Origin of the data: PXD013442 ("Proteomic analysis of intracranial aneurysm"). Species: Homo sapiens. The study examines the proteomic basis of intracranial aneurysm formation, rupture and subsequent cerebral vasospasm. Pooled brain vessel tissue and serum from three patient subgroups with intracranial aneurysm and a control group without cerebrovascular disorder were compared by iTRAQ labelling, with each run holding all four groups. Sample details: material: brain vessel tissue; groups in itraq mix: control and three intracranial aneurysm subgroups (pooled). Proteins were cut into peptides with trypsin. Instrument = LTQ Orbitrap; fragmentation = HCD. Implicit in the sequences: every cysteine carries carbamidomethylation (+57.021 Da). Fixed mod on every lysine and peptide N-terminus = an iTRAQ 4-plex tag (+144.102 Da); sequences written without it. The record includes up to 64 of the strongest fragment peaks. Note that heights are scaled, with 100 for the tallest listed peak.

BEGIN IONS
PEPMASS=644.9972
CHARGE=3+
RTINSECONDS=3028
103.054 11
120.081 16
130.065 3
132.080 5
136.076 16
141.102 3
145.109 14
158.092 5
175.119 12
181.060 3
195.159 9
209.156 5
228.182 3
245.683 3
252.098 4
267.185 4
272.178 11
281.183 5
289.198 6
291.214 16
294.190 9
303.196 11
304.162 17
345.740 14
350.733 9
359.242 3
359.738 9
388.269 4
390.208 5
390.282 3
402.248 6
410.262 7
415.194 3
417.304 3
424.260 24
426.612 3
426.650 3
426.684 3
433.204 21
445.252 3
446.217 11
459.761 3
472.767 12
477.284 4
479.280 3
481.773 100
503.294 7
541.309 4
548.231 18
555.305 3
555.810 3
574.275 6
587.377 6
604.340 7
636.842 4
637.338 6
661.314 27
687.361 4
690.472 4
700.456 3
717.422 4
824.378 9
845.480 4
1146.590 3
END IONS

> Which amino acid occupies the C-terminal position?
Arginine, R.

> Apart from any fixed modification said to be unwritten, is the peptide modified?
Negative.

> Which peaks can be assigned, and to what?
175.119 -> y1+, 304.162 -> y2+, 433.204 -> y3+, 548.231 -> y4+, 661.314 -> y5+, 824.378 -> y6+, 417.304 -> b1+, 209.156 -> b1++, 303.196 -> b3++, 359.738 -> b4++, 424.260 -> b5++, 481.773 -> b6++, 555.305 -> b7++, 636.842 -> b8++, 158.092 -> y1-NH3+, 415.194 -> y3-H2O+, 587.377 -> b3-H2O+, 294.190 -> b3-H2O++, 700.456 -> b4-H2O+, 350.733 -> b4-H2O++, 472.767 -> b6-H2O++, 120.081 -> imm. F, 136.076 -> imm. Y, 145.109 -> whole tag, 555.810 -> b7++ isotope, 637.338 -> b8++ isotope

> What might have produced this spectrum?
KTSLEDFYLDEER [very strong]

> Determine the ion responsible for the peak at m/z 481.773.
The signal at m/z 481.773 is annotated b6++: the first 6 residues (KTSLED), charge 2+.

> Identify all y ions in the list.
y1, y2, y3, y4, y5 and y6.

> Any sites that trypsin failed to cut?
Yes, 1: after K1.

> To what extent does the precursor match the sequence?
The calculated m/z equals 644.9979; accordingly, the error equals -1.2 ppm.